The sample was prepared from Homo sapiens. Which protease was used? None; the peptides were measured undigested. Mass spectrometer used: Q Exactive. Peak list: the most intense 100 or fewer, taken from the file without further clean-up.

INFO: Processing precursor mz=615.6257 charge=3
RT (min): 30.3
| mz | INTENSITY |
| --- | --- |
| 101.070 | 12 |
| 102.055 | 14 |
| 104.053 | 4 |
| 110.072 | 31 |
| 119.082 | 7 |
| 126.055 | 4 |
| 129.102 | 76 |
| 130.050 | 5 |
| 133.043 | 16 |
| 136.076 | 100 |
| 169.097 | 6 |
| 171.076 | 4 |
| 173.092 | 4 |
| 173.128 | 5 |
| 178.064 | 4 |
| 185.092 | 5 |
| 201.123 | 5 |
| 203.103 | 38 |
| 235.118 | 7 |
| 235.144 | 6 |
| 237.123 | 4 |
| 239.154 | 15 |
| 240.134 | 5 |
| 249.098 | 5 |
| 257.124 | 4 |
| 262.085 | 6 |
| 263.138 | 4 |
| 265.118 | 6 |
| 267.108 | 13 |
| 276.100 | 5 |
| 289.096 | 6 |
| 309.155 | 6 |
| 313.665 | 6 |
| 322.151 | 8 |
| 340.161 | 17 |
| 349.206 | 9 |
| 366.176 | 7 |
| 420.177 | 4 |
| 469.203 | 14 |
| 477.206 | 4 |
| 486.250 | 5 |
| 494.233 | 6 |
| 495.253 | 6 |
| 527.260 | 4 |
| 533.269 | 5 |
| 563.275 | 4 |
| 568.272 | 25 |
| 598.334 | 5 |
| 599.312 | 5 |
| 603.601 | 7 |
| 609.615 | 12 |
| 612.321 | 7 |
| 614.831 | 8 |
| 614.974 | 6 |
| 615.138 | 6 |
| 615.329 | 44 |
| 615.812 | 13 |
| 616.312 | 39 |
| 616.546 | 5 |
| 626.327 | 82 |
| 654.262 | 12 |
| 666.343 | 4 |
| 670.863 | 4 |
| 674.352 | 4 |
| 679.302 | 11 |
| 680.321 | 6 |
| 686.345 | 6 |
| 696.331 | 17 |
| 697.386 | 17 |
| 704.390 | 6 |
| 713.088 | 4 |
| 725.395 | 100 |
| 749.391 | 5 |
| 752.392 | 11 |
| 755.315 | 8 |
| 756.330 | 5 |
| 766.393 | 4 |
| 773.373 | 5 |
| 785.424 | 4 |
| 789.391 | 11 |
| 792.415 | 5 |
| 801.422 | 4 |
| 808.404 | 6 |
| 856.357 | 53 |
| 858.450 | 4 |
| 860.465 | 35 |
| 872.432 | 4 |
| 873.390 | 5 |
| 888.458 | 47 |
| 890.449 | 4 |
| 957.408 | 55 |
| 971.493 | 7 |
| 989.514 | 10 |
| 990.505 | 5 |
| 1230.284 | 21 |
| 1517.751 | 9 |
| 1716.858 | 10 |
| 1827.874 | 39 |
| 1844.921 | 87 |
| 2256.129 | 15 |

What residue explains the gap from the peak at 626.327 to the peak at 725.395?
A residue mass of 99.068, that of valine (V), matches the observed gap of 99.068.

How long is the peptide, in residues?
Residues: 16.

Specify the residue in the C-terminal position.
S = serine.

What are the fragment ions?
immonium Q = 101.070, immonium E = 102.055, immonium H = 110.072, immonium C(cam) = 133.043, immonium Y = 136.076, y2-H2O = 185.092, y2 = 203.103, internal HP = 235.118, internal VY-CO = 235.144, internal YT-CO = 237.123, internal EH-H2O = 249.098, internal TC(+57.02) = 262.085, internal VY = 263.138, internal YT = 265.118, internal EH = 267.108, internal C(+57.02)Q = 289.096, b6^2 = 313.665, y3-H2O = 322.151, y3 = 340.161, internal VEH = 366.176, y4 = 469.203, b9-H2O^2 = 486.250, internal QVEH = 494.233, b9^2 = 495.253, internal PRSGE = 527.260, y5 = 568.272, a6 = 598.334, precursor-H2O^3 = 609.615, b6 = 626.327, y6-NH3 = 679.302, b12-NH3^2 = 680.321, y6 = 696.331, b7 = 725.395, y7 = 856.357, a8 = 860.465, y15^2 = 873.390, b8 = 888.458, y8 = 957.408, b9-H2O = 971.493, b9 = 989.514

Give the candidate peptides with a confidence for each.
VPRSGEVYTC(+57.02)QVEHPS, 99%

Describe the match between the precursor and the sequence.
+1.6 ppm, based on a calculated m/z of 615.6247.

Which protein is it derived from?
HLA class II histocompatibility antigen, DRB1 beta chain (HLA-DRB1, P01911), residues 193 to 208; it is shared, with other genes numbering 3.

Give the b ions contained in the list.
b6, b7, b8 and b9.